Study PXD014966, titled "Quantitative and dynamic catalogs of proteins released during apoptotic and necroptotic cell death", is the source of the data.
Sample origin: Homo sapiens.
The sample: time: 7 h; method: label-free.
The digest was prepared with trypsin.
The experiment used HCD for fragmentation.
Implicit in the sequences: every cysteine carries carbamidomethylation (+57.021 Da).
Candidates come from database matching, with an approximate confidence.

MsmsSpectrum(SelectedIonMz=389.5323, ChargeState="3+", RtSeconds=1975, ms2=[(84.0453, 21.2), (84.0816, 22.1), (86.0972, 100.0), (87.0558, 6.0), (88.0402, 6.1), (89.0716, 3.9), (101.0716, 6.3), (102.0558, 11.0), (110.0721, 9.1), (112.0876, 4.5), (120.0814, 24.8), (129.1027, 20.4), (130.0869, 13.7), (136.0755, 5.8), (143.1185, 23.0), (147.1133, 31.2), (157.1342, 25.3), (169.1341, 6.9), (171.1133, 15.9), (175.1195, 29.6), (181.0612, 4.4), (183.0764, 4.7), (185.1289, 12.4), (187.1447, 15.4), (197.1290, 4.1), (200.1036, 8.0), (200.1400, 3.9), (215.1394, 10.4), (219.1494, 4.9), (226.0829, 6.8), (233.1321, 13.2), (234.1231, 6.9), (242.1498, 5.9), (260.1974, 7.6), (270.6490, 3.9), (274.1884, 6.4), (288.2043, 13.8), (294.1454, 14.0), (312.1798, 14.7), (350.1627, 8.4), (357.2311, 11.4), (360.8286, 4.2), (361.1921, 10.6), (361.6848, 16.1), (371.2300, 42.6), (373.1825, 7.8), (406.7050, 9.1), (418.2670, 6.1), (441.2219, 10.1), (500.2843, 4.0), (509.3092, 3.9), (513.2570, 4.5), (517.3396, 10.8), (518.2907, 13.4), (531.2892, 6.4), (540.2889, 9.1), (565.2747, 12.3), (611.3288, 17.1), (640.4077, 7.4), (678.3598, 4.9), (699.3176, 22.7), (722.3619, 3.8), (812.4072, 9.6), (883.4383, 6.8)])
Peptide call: ENLAQAVEHR
Match confidence: 0.90
Lower-ranked matches: none
Mods: none | Matched intensity: 35% | Bonds covered: 5 of 9 | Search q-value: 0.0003 | Stretches of unproven order: E1-Q5
Peak labels: 84.0453 [imm E-18] | 86.0972 [imm L/I] | 87.0558 [imm N] | 101.0716 [imm Q] | 102.0558 [a1] | 110.0721 [imm H] | 112.0876 [imm R-17] | 175.1195 [y1] | 226.0829 [b2-18] | 270.6490 [y4(2+)] | 312.1798 [y2] | 361.1921 [y6-18(2+)] | 361.6848 [y6-17(2+)] | 441.2219 [y3] | 540.2889 [y4] | 611.3288 [y5] | 722.3619 [y6-17]